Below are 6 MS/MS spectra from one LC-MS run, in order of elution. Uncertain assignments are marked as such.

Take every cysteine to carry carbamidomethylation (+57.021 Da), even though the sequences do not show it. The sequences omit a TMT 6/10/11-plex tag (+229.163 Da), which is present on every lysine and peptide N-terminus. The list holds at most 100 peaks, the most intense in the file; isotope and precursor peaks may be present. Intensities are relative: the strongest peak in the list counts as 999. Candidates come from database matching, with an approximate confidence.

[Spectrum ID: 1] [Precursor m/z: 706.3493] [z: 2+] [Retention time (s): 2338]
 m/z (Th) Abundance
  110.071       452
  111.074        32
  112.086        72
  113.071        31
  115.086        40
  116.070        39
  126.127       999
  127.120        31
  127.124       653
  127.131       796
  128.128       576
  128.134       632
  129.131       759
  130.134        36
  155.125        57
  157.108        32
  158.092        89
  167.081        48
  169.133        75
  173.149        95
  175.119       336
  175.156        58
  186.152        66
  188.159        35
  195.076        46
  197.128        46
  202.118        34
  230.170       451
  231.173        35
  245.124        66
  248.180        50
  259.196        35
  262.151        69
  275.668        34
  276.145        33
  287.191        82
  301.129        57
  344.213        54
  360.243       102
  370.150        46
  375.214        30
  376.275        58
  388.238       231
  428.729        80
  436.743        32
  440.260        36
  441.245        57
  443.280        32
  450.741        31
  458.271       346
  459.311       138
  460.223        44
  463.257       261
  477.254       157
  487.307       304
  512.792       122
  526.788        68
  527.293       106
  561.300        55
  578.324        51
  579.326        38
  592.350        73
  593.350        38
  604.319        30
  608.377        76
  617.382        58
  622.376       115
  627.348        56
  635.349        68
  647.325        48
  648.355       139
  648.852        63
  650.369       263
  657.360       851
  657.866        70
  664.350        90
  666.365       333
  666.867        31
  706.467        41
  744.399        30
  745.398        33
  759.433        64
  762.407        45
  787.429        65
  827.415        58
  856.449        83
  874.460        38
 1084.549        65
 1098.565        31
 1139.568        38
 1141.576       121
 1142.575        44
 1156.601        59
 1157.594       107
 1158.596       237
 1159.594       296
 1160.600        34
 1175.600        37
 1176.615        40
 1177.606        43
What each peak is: 175.12 (y1+ +R); 262.15 (y2+ +S); 458.27 (y4+ +PV); 287.19 (b1+ +G); 388.24 (b2+ +T); 487.31 (b3+ +V); 650.37 (b4+ +Y); 787.43 (b5+ +H); 157.11 (y1-H2O+); 158.09 (y1-NH3+); 245.12 (y2-NH3+); 440.26 (y4-H2O+); 441.25 (y4-NH3+); 527.29 (y5-H3PO4+); 664.35 (y6-H3PO4+); 827.42 (y7-H3PO4+); 856.45 (b6-H3PO4+); 428.73 (b6-H3PO4++); 477.25 (b7-H3PO4++); 526.79 (b8-H3PO4++); 259.20 (a1+); 360.24 (a2+); 459.31 (a3+); 622.38 (a4+); 759.43 (a5+); 657.36 (parent-H3PO4++); 169.13 (PV-CO internal); 197.13 (PV internal); 301.13 (YH internal); 110.07 (Imm-H); 112.09 (Imm-R-NH3); 230.17 (tag ion); 126.13 (reporter); 127.12 (reporter); 127.12 (reporter); 127.13 (reporter); 128.13 (reporter); 128.13 (reporter); 129.13 (reporter); 130.13 (reporter); 111.07 (Imm-H isotope); 231.17 (tag ion isotope); 657.87 (parent-H3PO4++ isotope)
Best match: GTVYHS[Phospho]PVSR (very high, 99%)
Share of listed intensity explained: 71%
Backbone bonds with an ion: 8 of 9
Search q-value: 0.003
Source protein: Protein regulator of cytokinesis 1 (PRC1, O43663)

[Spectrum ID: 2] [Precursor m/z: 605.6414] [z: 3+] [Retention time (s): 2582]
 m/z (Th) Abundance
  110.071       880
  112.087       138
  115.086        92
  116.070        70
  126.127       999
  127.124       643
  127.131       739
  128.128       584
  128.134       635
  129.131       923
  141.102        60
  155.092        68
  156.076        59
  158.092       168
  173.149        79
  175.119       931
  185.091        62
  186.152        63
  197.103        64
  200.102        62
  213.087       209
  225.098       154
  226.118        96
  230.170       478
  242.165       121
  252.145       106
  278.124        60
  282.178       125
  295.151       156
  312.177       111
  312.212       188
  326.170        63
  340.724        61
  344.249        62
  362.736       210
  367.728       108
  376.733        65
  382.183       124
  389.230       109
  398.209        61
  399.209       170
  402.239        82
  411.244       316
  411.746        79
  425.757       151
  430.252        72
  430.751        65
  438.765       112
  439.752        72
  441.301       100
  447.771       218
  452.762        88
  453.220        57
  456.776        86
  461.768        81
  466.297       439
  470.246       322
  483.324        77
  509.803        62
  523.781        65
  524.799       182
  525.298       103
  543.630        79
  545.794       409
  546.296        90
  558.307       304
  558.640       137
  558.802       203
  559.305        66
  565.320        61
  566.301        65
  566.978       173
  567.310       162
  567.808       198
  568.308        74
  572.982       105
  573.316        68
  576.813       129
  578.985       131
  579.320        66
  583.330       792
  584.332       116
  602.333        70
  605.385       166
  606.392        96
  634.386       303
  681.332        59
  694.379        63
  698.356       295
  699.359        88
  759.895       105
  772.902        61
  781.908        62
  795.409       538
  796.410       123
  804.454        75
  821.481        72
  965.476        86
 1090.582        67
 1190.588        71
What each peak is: 175.12 (y1+ +R); 312.18 (y2+ +H); 399.21 (y3+ +S); 470.25 (y4+ +A); 583.33 (y5+ +L); 698.36 (y6+ +D); 795.41 (y7+ +P); 398.21 (y7++); 483.32 (b2+ +PR); 242.17 (b2++); 376.73 (b5++ +PAT); 158.09 (y1-NH3+); 295.15 (y2-NH3+); 382.18 (y3-NH3+); 453.22 (y4-NH3+); 565.32 (y5-H2O+); 566.30 (y5-NH3+); 681.33 (y6-NH3+); 965.48 (y9-H3PO4+); 466.30 (b2-NH3+); 282.18 (b3-NH3++); 634.39 (b4-NH3+); 367.73 (b5-H2O++); 821.48 (b6-H3PO4+); 411.24 (b6-H3PO4++); 461.77 (b7-H3PO4++); 567.81 (b9-H3PO4++); 572.98 (parent-H3PO4+++); 185.09 (PD-CO internal); 197.10 (SH-CO internal); 213.09 (PD internal); 225.10 (SH internal); 326.17 (PDL internal); 110.07 (Imm-H); 112.09 (Imm-R-NH3); 230.17 (tag ion); 126.13 (reporter); 127.12 (reporter); 127.13 (reporter); 128.13 (reporter); 128.13 (reporter); 129.13 (reporter); 411.75 (b6-H3PO4++ isotope); 568.31 (b9-H3PO4++ isotope); 573.32 (parent-H3PO4+++ isotope); 584.33 (y5+ isotope); 699.36 (y6+ isotope); 796.41 (y7+ isotope)
Best match: PRPATS[Phospho]TPDLASHR (high, 85%); or PRPAT[Phospho]STPDLASHR (very low, 10%)
Share of listed intensity explained: 70%
Backbone bonds with an ion: 9 of 13
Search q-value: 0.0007
Source protein: Tyrosine-protein phosphatase non-receptor type 14 (PTPN14, Q15678)

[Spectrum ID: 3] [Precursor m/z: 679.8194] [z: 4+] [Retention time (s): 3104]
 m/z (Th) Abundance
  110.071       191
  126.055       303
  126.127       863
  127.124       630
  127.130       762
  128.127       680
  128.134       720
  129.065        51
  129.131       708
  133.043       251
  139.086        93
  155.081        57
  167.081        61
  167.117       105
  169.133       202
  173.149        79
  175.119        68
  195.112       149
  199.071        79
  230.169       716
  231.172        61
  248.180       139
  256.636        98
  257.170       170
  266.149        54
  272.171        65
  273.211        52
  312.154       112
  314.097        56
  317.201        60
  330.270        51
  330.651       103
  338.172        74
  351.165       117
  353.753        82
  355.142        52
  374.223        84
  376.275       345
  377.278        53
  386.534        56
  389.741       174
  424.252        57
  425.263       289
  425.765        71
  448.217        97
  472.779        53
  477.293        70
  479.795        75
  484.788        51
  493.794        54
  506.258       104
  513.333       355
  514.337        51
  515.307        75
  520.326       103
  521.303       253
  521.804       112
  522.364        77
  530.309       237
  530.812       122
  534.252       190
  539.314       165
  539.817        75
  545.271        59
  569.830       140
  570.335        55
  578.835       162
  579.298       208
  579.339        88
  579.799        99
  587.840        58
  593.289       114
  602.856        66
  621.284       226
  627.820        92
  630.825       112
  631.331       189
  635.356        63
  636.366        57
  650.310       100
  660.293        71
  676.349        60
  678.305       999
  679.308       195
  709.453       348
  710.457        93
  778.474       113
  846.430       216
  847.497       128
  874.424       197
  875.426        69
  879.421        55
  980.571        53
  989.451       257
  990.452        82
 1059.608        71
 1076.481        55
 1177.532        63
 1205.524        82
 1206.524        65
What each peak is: 376.28 (y1+ +K); 513.33 (y2+ +H); 257.17 (y2++); 709.45 (y4+ +PV); 579.30 (y8++); 386.53 (y8+++); 627.82 (y9++ +P); 676.35 (y10++ +P); 317.20 (b1+ +S); 374.22 (b2+ +G); 534.25 (b3+ +C); 621.28 (b4+ +S); 874.42 (b7+ +GPV); 989.45 (b8+ +D); 1076.48 (b9+ +S); 1205.52 (b10+ +E); 778.47 (y5-H3PO4+); 389.74 (y5-H3PO4++); 1059.61 (y8-H3PO4+); 530.31 (y8-H3PO4++); 578.84 (y9-H3PO4++); 660.29 (b5-H2O+); 506.26 (a3+); 593.29 (a4+); 846.43 (a7+); 1177.53 (a10+); 312.15 (PVD internal); 355.14 (CPP internal); 110.07 (Imm-H); 133.04 (Imm-C(cam)); 230.17 (tag ion); 126.13 (reporter); 127.12 (reporter); 127.13 (reporter); 128.13 (reporter); 128.13 (reporter); 129.13 (reporter); 231.17 (tag ion isotope); 377.28 (y1+ isotope); 514.34 (y2+ isotope); 530.81 (y8-H3PO4++ isotope); 579.34 (y9-H3PO4++ isotope); 579.80 (y8++ isotope); 710.46 (y4+ isotope); 875.43 (b7+ isotope); 990.45 (b8+ isotope); 1206.52 (b10+ isotope)
Best match: SGCSGPVDSECPPPPSS[Phospho]PVHK (very high, 99%)
Share of listed intensity explained: 63%
Backbone bonds with an ion: 14 of 20
Source protein: Actin filament-associated protein 1 (AFAP1, Q8N556)

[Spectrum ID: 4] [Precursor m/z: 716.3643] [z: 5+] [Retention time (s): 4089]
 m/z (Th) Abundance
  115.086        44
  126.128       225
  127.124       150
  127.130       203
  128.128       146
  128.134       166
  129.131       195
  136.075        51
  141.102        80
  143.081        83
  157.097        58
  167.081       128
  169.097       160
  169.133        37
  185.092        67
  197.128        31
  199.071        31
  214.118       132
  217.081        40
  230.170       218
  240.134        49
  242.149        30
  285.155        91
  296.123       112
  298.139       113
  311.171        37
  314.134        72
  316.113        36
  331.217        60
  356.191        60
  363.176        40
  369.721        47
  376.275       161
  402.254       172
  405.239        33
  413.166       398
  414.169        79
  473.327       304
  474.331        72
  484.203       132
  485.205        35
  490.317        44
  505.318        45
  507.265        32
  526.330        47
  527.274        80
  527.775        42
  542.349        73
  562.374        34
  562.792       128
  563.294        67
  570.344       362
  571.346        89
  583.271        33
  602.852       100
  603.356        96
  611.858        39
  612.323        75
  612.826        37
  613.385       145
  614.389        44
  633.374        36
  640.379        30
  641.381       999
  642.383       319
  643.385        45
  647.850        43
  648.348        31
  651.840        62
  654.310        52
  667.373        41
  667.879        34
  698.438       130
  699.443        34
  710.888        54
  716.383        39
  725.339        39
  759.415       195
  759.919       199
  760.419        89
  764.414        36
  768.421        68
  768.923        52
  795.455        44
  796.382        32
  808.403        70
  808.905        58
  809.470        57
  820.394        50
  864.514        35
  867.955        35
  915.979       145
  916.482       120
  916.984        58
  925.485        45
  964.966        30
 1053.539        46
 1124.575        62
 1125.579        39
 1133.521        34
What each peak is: 376.28 (y1+ +K); 473.33 (y2+ +P); 698.44 (y4+ +PQ); 651.84 (y9++); 808.40 (y12++ +PSE); 964.97 (y15++ +PSE); 331.22 (b1+ +T); 402.25 (b2+ +A); 570.34 (b4+ +PA); 641.38 (b5+ +A); 809.47 (b7+ +PA); 1053.54 (b9+ +ED); 1124.58 (b10+ +A); 864.51 (y6-H3PO4+); 602.85 (y9-H3PO4++); 667.37 (y10-H3PO4++); 710.89 (y11-H3PO4++); 759.42 (y12-H3PO4++); 915.98 (y15-H3PO4++); 542.35 (a4+); 613.39 (a5+); 115.09 (AA-CO internal); 141.10 (AP-CO internal); 143.08 (AA internal); 157.10 (PS-CO internal); 167.08 (PS-H2O internal); 169.10 (AP internal); 185.09 (PS internal); 199.07 (SE-H2O internal); 214.12 (AAA internal); 217.08 (SE internal); 240.13 (APA internal); 242.15 (AVA internal); 285.16 (AAAA internal); 296.12 (PSE-H2O internal); 298.14 (PAE internal); 311.17 (APAA internal); 314.13 (PSE internal); 316.11 (AED internal); 413.17 (PAED internal); 484.20 (PAEDA internal); 583.27 (PAEDAV internal); 230.17 (tag ion); 126.13 (reporter); 127.12 (reporter); 127.13 (reporter); 128.13 (reporter); 128.13 (reporter); 129.13 (reporter); 414.17 (PAED internal isotope); 474.33 (y2+ isotope); 485.21 (PAEDA internal isotope); 571.35 (b4+ isotope); 603.36 (y9-H3PO4++ isotope); 614.39 (a5+ isotope); 642.38 (b5+ isotope); 643.39 (b5+ 2nd isotope); 667.88 (y10-H3PO4++ isotope); 699.44 (y4+ isotope); 759.92 (y12-H3PO4++ isotope); 760.42 (y12-H3PO4++ 2nd isotope); 808.91 (y12++ isotope); 916.48 (y15-H3PO4++ isotope); 916.98 (y15-H3PO4++ 2nd isotope); 1125.58 (b10+ isotope)
Best match: TAPAAPAEDAVAAAAAAPSEPSEPSRPS[Phospho]PQPK (high, 85%); or TAPAAPAEDAVAAAAAAPSEPSEPS[Phospho]RPSPQPK (very low, 10%)
Share of listed intensity explained: 83%
Backbone bonds with an ion: 13 of 31
Source protein: Pleckstrin homology-like domain family A member 2 (PHLDA2, Q53GA4)

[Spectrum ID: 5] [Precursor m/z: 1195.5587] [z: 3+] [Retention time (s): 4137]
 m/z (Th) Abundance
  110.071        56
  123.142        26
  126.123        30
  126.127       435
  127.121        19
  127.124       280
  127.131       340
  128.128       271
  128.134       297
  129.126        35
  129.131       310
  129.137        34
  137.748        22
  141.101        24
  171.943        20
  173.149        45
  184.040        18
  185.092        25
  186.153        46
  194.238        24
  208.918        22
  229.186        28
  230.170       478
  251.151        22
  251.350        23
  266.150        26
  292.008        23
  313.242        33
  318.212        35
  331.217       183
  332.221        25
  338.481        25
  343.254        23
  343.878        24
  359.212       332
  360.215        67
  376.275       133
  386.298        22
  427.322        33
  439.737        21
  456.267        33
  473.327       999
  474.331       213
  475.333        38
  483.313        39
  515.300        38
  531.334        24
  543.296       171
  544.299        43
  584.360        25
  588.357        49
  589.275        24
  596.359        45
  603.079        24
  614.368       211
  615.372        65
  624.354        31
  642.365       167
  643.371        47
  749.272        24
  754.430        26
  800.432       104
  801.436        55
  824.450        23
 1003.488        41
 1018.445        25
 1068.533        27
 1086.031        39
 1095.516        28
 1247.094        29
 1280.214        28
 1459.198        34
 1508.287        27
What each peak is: 376.28 (y1+ +K); 473.33 (y2+ +P); 588.36 (y3+ +D); 800.43 (y5+ +PD); 1095.52 (y17++); 359.21 (b1+ +E); 456.27 (b2+ +P); 543.30 (b3+ +S); 642.37 (b4+ +V); 624.35 (b4-H2O+); 331.22 (a1+); 515.30 (a3+); 614.37 (a4+); 185.09 (PS internal); 251.15 (HL internal); 110.07 (Imm-H); 230.17 (tag ion); 126.12 (reporter); 126.13 (reporter); 127.12 (reporter); 127.12 (reporter); 127.13 (reporter); 128.13 (reporter); 128.13 (reporter); 129.13 (reporter); 129.13 (reporter); 129.14 (reporter); 332.22 (a1+ isotope); 360.22 (b1+ isotope); 474.33 (y2+ isotope); 475.33 (y2+ 2nd isotope); 544.30 (b3+ isotope); 615.37 (a4+ isotope); 643.37 (b4+ isotope); 801.44 (y5+ isotope)
Best match: EPSVPAS[Phospho]CAVSATYERS[Phospho]PSPAHLPDDPK via the M+1 peak (very low, 25%); or EPSVPAS[Phospho]CAVSATYERSPS[Phospho]PAHLPDDPK via the M+1 peak (very low, 25%); or EPSVPASCAVS[Phospho]ATYERS[Phospho]PSPAHLPDDPK via the M+1 peak (very low, 10%); or EPSVPASCAVS[Phospho]ATYERSPS[Phospho]PAHLPDDPK via the M+1 peak (very low, 10%)

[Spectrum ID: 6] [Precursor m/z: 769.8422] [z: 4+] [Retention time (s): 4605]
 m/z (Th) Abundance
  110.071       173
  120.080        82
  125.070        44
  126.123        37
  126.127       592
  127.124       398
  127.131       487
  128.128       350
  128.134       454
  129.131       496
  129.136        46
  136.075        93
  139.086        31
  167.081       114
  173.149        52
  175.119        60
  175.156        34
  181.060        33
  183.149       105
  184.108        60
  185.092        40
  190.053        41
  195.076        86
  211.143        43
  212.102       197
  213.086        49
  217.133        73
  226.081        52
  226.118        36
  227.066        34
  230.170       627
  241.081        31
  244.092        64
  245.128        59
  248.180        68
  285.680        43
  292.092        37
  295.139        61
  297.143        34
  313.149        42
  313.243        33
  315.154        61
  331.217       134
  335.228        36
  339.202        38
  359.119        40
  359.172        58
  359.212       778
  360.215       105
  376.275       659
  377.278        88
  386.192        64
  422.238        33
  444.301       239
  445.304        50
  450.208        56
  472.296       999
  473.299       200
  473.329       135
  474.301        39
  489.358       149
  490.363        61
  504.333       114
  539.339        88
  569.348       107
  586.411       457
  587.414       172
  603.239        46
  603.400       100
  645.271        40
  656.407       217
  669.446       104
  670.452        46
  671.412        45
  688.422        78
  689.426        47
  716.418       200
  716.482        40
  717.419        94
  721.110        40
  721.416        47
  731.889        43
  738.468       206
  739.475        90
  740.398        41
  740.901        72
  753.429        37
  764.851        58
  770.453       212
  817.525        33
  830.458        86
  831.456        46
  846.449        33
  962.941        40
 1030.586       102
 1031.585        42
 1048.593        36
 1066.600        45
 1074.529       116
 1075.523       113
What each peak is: 376.28 (y1+ +K); 489.36 (y2+ +L); 586.41 (y3+ +P); 359.21 (b1+ +E); 472.30 (b2+ +I); 569.35 (b3+ +P); 716.42 (b4+ +F); 830.46 (b5+ +N); 1074.53 (b7+ +ED); 669.45 (y4-H3PO4+); 335.23 (y4-H3PO4++); 331.22 (a1+); 444.30 (a2+); 688.42 (a4+); 183.15 (IP-CO internal); 184.11 (PN-CO internal); 185.09 (DP-CO internal); 211.14 (IP internal); 212.10 (PN internal); 213.09 (DP internal); 217.13 (PF-CO internal); 226.08 (NE-H2O internal); 244.09 (NE internal); 245.13 (PF internal); 295.14 (PNT-H2O internal); 313.15 (PNT internal); 359.12 (NED internal); 359.17 (PFN internal); 450.21 (PNTH internal); 603.24 (PFNED internal); 110.07 (Imm-H); 120.08 (Imm-F); 230.17 (tag ion); 126.12 (reporter); 126.13 (reporter); 127.12 (reporter); 127.13 (reporter); 128.13 (reporter); 128.13 (reporter); 129.13 (reporter); 129.14 (reporter); 360.22 (b1+ isotope); 377.28 (y1+ isotope); 445.30 (a2+ isotope); 473.30 (b2+ isotope); 474.30 (b2+ 2nd isotope); 490.36 (y2+ isotope); 587.41 (y3+ isotope); 670.45 (y4-H3PO4+ isotope); 689.43 (a4+ isotope); 717.42 (b4+ isotope); 831.46 (b5+ isotope)
Best match: EIPFNEDPNPNTHSS[Phospho]GPS[Phospho]T[Phospho]PLK (very low, 20%); or EIPFNEDPNPNTHS[Phospho]SGPS[Phospho]T[Phospho]PLK (very low, 15%); or EIPFNEDPNPNTHS[Phospho]S[Phospho]GPST[Phospho]PLK (very low, 15%); or EIPFNEDPNPNT[Phospho]HSS[Phospho]GPST[Phospho]PLK (very low, 10%)

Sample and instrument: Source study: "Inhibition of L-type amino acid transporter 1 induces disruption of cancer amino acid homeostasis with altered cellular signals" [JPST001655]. Sample source (organism): Homo sapiens. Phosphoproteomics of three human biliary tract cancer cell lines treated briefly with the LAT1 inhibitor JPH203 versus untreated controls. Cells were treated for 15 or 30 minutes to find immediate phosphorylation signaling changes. Tryptic phosphopeptides enriched by Fe(III)-IMAC, TMT 10-plex labeled, mixed, high pH C18 fractionated; nano LC-MS/MS on Q Exactive, MS2-based TMT quantitation. The sample: material: biliary tract cancer cells; strain: KKU-100; time: 15 min; extract: Fe(III)-IMAC phosphopeptide enrichment. Digest: trypsin. Note that the instrument was Q Exactive.